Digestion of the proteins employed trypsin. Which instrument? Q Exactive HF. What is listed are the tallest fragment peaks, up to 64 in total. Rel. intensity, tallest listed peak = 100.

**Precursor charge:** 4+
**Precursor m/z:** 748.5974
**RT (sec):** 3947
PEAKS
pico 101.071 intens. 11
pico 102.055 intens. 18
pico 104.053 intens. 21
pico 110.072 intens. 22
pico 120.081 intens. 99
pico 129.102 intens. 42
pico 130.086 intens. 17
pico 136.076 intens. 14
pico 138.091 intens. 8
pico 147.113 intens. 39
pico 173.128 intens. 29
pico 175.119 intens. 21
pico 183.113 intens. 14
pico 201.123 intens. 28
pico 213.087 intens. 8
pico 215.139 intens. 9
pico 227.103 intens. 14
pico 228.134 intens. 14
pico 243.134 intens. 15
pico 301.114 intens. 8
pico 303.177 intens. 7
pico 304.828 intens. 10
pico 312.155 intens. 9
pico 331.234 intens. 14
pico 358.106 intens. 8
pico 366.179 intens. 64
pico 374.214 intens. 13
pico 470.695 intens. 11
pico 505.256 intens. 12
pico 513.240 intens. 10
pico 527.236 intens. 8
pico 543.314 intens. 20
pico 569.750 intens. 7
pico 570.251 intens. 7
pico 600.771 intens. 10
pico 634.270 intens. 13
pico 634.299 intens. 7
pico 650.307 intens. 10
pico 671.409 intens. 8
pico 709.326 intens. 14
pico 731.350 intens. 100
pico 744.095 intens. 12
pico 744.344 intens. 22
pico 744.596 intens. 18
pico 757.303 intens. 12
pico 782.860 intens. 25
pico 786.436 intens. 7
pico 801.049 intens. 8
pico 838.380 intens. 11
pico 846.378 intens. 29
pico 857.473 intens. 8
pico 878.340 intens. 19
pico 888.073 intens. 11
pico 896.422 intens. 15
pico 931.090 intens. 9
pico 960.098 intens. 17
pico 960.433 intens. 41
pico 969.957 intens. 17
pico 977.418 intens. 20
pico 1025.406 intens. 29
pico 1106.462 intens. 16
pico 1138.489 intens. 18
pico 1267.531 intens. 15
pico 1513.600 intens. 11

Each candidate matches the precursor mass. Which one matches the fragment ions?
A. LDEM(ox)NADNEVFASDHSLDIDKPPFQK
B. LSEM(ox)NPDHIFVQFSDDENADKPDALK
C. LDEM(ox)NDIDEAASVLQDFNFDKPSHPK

B, LSEM(ox)NPDHIFVQFSDDENADKPDALK.

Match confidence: 0.98
Interpreted peaks: 147.113: y1, 331.234: y3, 543.314: y5, 671.409: y6, 786.436: y7, 857.473: y8, 709.326: y13^2+, 782.860: y14^2+, 896.422: y16^2+, 969.957: y17^2+, 801.049: y21^3+, 888.073: y23^3+, 931.090: y24^3+, 960.098: y25^3+, 201.123: b2, 470.695: b8^2+, 527.236: b9^2+, 600.771: b10^2+, 650.307: b11^2+, 129.102: y1-18, 130.086: y1-17, 838.380: y15-17^2+, 183.113: b2-18, 312.155: b3-18, 173.128: a2, 744.095: p-18^4+, 744.344: p-17^4+, 213.087: internal PD, 228.134: internal VQ, 301.114: internal NAD, 366.179: internal DHI, 101.071: Q immonium, 102.055: E immonium, 104.053: M immonium, 110.072: H immonium, 120.081: F immonium, 744.596: p-17^4+ isotope, 960.433: y25^3+ isotope